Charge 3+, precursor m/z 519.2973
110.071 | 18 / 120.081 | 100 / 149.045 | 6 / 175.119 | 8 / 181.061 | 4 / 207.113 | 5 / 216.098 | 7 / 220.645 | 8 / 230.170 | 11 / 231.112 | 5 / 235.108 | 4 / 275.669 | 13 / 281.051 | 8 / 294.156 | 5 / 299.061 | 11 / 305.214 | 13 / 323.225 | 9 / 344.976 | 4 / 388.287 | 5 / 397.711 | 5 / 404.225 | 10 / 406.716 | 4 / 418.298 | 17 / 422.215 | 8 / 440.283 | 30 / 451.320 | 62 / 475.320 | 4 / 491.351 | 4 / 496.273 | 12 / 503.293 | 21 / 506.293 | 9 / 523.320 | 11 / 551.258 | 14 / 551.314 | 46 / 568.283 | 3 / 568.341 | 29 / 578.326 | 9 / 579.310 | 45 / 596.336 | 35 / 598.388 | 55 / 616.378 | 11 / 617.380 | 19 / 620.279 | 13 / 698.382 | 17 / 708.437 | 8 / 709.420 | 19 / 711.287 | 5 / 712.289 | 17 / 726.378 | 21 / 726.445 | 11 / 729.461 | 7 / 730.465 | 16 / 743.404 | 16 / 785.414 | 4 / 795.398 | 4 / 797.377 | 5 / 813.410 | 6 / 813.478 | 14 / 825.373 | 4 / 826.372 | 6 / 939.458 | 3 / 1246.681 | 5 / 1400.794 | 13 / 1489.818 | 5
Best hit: [+304.2071]-QYFSQFK[+304.2071] [very high, 99%]
Formula: C62[13C]14H112N12[15N]4O18 | Theoretical neutral mass: 1554.8692 Da | Precursor mass error: +0.6 ppm | Cleavages seen: 5 of 6 | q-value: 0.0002 | From protein: Cytoglobin (Cygb, Q921A4) | Location: 58-64 | Protein's organism: Rattus norvegicus | Precursor neutral mass: 1554.870 Da
Fragment assignments: immonium F (120.081); internal FS-CO (207.113); internal SQ (216.098); internal FS (235.108); cleaved tag (305.214); y1 (451.320); a2 (568.341); b2-H2O (578.326); b2-NH3 (579.310); b2 (596.336); y2 (598.388); y3-H2O (708.437); y3-NH3 (709.420); b3-NH3 (726.378); y3 (726.445); b3 (743.404); b4-NH3 (813.410); y4 (813.478)

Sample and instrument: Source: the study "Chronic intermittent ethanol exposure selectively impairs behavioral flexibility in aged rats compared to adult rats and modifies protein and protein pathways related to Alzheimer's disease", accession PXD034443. Species: Rattus norvegicus. Recorded for this sample: material: hippocampus; time: young adult (8 weeks old at start); tmt mix: ethanol gavage and water gavage rats; fraction: 17. Proteolytic enzyme: trypsin. The mass spectrometer used for acquisition was Q Exactive HF.